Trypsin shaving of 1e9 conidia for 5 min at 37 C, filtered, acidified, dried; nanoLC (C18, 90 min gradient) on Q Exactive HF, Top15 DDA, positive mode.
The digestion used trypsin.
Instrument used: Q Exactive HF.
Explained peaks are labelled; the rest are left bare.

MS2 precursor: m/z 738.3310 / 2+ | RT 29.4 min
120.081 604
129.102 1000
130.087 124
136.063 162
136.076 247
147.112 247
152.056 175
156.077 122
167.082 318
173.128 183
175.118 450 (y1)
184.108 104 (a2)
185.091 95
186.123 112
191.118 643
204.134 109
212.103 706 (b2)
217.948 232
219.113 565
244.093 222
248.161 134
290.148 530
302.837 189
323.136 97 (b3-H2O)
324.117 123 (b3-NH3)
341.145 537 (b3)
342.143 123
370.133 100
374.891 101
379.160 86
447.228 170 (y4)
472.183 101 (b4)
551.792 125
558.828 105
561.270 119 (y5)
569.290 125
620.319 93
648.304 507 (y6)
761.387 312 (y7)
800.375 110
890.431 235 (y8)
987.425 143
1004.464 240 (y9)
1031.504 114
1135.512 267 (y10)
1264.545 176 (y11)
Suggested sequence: PNEMNEISNANSR
Conf.: 99%
Other contenders: none found
Mass error: +0.3 ppm | Termini: one end was not made by the enzyme